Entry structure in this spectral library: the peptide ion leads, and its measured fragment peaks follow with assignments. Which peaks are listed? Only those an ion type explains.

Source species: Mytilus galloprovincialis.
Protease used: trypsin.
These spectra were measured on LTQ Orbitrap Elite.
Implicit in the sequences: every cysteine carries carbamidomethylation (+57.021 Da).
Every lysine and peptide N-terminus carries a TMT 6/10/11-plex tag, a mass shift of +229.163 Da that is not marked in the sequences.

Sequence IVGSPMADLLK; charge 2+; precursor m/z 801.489
230.170 999 whole tag
300.137 21 int PMA
315.259 329 a1+
343.254 360 b1+
376.276 211 y1+
414.328 60 a2+
415.164 143 int PMAD
442.322 146 b2+
489.359 120 y2+
499.344 166 b3+
528.247 53 int PMADL
558.381 119 a4+
568.366 37 b4-H2O+
586.375 211 b4+
602.443 202 y3+
683.432 11 b5+
717.471 62 y4+
788.505 68 y5+
814.468 46 b6+
885.506 13 b7+
1000.532 210 b8+
1016.603 80 y7+
1259.721 78 y10+
Chance of being right: 0.99